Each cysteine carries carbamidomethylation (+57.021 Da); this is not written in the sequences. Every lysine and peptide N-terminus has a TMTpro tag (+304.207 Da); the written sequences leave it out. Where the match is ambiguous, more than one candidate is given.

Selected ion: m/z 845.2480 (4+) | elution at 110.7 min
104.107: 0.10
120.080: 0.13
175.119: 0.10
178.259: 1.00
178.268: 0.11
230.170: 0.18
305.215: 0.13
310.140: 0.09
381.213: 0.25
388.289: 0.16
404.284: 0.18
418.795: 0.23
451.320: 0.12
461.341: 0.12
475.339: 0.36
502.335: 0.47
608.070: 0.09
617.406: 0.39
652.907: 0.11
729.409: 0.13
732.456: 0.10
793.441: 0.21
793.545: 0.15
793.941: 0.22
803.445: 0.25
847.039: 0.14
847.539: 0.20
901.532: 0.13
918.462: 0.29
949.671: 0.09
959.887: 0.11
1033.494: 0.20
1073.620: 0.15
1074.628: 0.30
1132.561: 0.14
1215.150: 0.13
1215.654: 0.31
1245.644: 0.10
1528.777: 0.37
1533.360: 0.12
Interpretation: VKIPEELKPWLVDDWDLITR
Conf.: firm
Precursor error: +1.4 ppm
Protein's organism: Mus musculus
Labelled peaks:
104.107: 0.10 (?)
120.080: 0.13 (?)
175.119: 0.10 (y1)
178.259: 1.00 (?)
178.268: 0.11 (?)
230.170: 0.18 (?)
305.215: 0.13 (whole tag)
310.140: 0.09 (?)
381.213: 0.25 (?)
388.289: 0.16 (?)
404.284: 0.18 (b1)
418.795: 0.23 (b2++)
451.320: 0.12 (?)
461.341: 0.12 (?)
475.339: 0.36 (b3++)
502.335: 0.47 (y4)
608.070: 0.09 (?)
617.406: 0.39 (b8+++)
652.907: 0.11 (b6++)
729.409: 0.13 (?)
732.456: 0.10 (?)
793.441: 0.21 (?)
793.545: 0.15 (?)
793.941: 0.22 (?)
803.445: 0.25 (y6)
847.039: 0.14 (?)
847.539: 0.20 (?)
901.532: 0.13 (int PEELK)
918.462: 0.29 (y7)
949.671: 0.09 (b3)
959.887: 0.11 (?)
1033.494: 0.20 (y8)
1073.620: 0.15 (?)
1074.628: 0.30 (?)
1132.561: 0.14 (y9)
1215.150: 0.13 (y17++)
1215.654: 0.31 (y17++ 13C)
1245.644: 0.10 (y10)
1528.777: 0.37 (y12)
1533.360: 0.12 (?)

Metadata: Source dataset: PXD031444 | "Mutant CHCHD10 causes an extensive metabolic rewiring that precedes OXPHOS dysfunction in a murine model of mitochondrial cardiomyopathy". Species sampled: Mus musculus. Experimental condition: material: heart. The digesting enzyme was trypsin. Acquired on Orbitrap Fusion Lumos with HCD.